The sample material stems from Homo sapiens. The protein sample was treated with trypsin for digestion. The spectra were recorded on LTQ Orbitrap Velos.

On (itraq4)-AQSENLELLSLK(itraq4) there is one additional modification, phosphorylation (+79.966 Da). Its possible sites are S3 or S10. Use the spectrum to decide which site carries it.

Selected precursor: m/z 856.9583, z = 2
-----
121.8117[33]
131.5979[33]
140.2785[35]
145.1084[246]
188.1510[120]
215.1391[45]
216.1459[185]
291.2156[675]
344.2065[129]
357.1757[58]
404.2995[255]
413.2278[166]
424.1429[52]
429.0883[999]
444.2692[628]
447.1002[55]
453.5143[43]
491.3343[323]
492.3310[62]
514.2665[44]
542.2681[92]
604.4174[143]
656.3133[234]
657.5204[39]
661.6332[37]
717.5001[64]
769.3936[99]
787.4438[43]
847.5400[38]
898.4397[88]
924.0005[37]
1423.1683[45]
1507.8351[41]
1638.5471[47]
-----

The evidence from y3 at 491.3343, y4 at 604.4174 and y5 at 717.5001 fits S3 and not S10. The modification is located at S3, i.e. (itraq4)-AQS(ph)ENLELLSLK(itraq4).

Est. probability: 99%
Marked peaks: 145.1084 whole tag | 188.1510 a1 | 216.1459 b1 | 291.2156 y1 | 344.2065 b2 | 357.1757 internal ENL | 404.2995 y2 | 413.2278 b3-H3PO4 | 491.3343 y3 | 542.2681 b4-H3PO4 | 604.4174 y4 | 656.3133 b5-H3PO4 | 717.5001 y5 | 769.3936 b6-H3PO4 | 898.4397 b7-H3PO4